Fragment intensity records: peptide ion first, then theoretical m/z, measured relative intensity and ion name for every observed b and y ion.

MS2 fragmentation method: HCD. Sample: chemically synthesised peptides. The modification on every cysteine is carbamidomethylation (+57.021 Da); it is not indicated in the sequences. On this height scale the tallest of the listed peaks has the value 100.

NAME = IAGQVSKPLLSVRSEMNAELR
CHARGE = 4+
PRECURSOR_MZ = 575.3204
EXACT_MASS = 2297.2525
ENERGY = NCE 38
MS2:
#1 <175.119, 14> y1
#2 <185.128, 15> b2
#3 <242.150, 2> b3
#4 <288.203, 27> y2
#5 <370.208, 1> b4
#6 <417.246, 1> y3
#7 <488.283, 2> y4
#8 <538.959, 2> y14^3
#9 <602.326, 2> y5
#10 <602.809, 2> y10^2
#11 <643.691, 1> y17^3
#12 <646.325, 10> y11^2
#13 <686.377, 2> y18^3
#14 <702.867, 14> y12^2
#15 <705.384, 3> y19^3
#16 <729.063, 4> y20^3
#17 <733.366, 5> y6
#18 <759.409, 8> y13^2
#19 <807.935, 100> y14^2
#20 <862.409, 1> y7
#21 <871.983, 13> y15^2
#22 <915.499, 41> y16^2
#23 <949.441, 5> y8
#24 <965.033, 17> y17^2
END

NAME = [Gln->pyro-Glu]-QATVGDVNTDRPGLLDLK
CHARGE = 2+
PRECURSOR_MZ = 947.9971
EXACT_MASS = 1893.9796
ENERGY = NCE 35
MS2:
#1 <147.113, 61> y1
#2 <183.076, 4> b2
#3 <260.197, 100> y2
#4 <284.124, 32> b3
#5 <375.224, 26> y3
#6 <383.193, 49> b4
#7 <440.214, 14> b5
#8 <488.308, 11> y4
#9 <555.241, 21> b6
#10 <564.325, 2> y10^2
#11 <601.392, 2> y5
#12 <621.346, 7> y11^2
#13 <654.309, 4> b7
#14 <658.413, 2> y6
#15 <670.880, 18> y12^2
#16 <728.394, 3> y13^2
#17 <755.466, 17> y7
#18 <756.904, 9> y14^2
#19 <806.439, 5> y15^2
#20 <856.963, 3> y16^2
#21 <869.400, 2> b9
#22 <911.567, 23> y8
#23 <1026.594, 9> y9
#24 <1127.642, 15> y10
#25 <1140.528, 11> b11
#26 <1241.685, 33> y11
#27 <1294.602, 3> b13
#28 <1340.753, 16> y12
#29 <1407.686, 5> b14
#30 <1455.780, 8> y13
#31 <1512.802, 33> y14
#32 <1520.770, 4> b15
#33 <1611.870, 2> y15
#34 <1635.797, 43> b16
#35 <1748.881, 3> b17
END

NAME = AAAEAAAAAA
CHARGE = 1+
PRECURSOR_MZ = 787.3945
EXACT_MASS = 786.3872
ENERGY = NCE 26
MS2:
#1 <143.081, 2> b2
#2 <161.092, 1> y2
#3 <214.119, 8> b3
#4 <232.129, 1> y3
#5 <343.161, 16> b4
#6 <374.203, 3> y5
#7 <414.198, 35> b5
#8 <445.241, 2> y6
#9 <485.235, 72> b6
#10 <556.273, 100> b7
#11 <627.310, 86> b8
#12 <698.347, 26> b9
END

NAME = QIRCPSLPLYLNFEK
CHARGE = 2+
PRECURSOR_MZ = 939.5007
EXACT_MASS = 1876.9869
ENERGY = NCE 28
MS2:
#1 <147.113, 21> y1
#2 <276.155, 26> y2
#3 <423.224, 51> y3
#4 <537.267, 59> y4
#5 <614.829, 32> b10^2
#6 <650.351, 42> y5
#7 <671.371, 39> b11^2
#8 <728.392, 28> b12^2
#9 <801.927, 29> b13^2
#10 <813.414, 30> y6
#11 <855.451, 100> b7
#12 <1023.551, 58> y8
#13 <1065.587, 53> b9
#14 <1228.651, 35> b10
#15 <1602.846, 31> b13
END

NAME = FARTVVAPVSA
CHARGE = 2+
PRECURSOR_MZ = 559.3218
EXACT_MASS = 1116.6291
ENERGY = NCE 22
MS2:
#1 <177.087, 98> y2
#2 <373.208, 76> y4
#3 <421.748, 100> b8^2
#4 <444.245, 24> y5
#5 <471.282, 51> b9^2
#6 <514.798, 57> b10^2
#7 <543.314, 2> y6
#8 <575.330, 4> b5
#9 <674.398, 26> b6
#10 <745.436, 91> b7
#11 <941.557, 71> b9
END

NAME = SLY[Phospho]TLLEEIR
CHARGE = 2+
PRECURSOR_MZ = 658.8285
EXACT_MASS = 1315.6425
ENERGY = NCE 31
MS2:
#1 <175.119, 10> y1
#2 <201.123, 29> b2
#3 <288.203, 18> y2
#4 <417.246, 15> y3
#5 <444.153, 30> b3
#6 <545.201, 16> b4
#7 <546.288, 37> y4
#8 <615.312, 7> y9^2
#9 <658.285, 5> b5
#10 <659.372, 57> y5
#11 <771.369, 2> b6
#12 <772.456, 32> y6
#13 <873.504, 56> y7
#14 <1116.534, 100> y8
END